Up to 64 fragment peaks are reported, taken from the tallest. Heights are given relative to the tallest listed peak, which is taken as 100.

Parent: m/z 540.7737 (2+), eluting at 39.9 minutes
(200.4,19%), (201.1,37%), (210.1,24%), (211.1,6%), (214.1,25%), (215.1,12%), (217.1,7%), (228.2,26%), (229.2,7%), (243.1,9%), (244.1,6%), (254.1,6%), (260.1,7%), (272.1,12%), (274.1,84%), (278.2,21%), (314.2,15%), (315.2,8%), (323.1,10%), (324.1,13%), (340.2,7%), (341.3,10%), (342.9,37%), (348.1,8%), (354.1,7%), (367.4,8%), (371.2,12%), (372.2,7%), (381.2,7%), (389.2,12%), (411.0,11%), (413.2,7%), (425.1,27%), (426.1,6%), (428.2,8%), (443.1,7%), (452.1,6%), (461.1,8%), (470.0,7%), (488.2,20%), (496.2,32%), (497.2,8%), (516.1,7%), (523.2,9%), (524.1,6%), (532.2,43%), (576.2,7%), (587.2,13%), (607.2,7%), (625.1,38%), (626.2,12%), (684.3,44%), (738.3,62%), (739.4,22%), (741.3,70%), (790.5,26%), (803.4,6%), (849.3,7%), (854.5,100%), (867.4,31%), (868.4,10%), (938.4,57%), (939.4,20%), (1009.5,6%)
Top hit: AAAEIEAFMK (confidence 99%)
Mass error: +0.7 ppm
Intensity explained: 37%
Cleavages seen: 8 of 9
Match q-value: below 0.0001
Protein match: NDP-glycosyltransferase YjiC (yjiC, O34539)
Location: 377-386
Observed mass: 1079.533 Da
Labelled peaks:
(200.4,19%) "?", (201.1,37%) "?", (210.1,24%) "?", (211.1,6%) "?", (214.1,25%) "b3", (215.1,12%) "?", (217.1,7%) "?", (228.2,26%) "?", (229.2,7%) "?", (243.1,9%) "?", (244.1,6%) "?", (254.1,6%) "?", (260.1,7%) "y2-H2O", (272.1,12%) "?", (274.1,84%) "?", (278.2,21%) "y2", (314.2,15%) "?", (315.2,8%) "?", (323.1,10%) "?", (324.1,13%) "?", (340.2,7%) "?", (341.3,10%) "?", (342.9,37%) "b4", (348.1,8%) "?", (354.1,7%) "?", (367.4,8%) "?", (371.2,12%) "?", (372.2,7%) "?", (381.2,7%) "?", (389.2,12%) "?", (411.0,11%) "?", (413.2,7%) "?", (425.1,27%) "y3", (426.1,6%) "y3 13C", (428.2,8%) "a5", (443.1,7%) "?", (452.1,6%) "?", (461.1,8%) "?", (470.0,7%) "?", (488.2,20%) "?", (496.2,32%) "y4", (497.2,8%) "y4 13C", (516.1,7%) "?", (523.2,9%) "?", (524.1,6%) "?", (532.2,43%) "?", (576.2,7%) "?", (587.2,13%) "?", (607.2,7%) "y5-H2O", (625.1,38%) "y5", (626.2,12%) "y5 13C", (684.3,44%) "?", (738.3,62%) "y6", (739.4,22%) "y6 13C", (741.3,70%) "?", (790.5,26%) "?", (803.4,6%) "b8", (849.3,7%) "y7-H2O", (854.5,100%) "?", (867.4,31%) "y7", (868.4,10%) "y7 13C", (938.4,57%) "y8", (939.4,20%) "y8 13C", (1009.5,6%) "y9"

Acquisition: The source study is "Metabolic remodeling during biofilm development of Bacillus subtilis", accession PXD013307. Sample origin: Bacillus subtilis subsp. subtilis NCIB 3610 = ATCC 6051 = DSM 10. Sample details: strain: NCIB 3610; material: pellicle biofilm cells; time: 32 h. The digestion used trypsin. The spectra were recorded with HCD fragmentation. Fragment masses are of low resolution, good to about 0.5 m/z.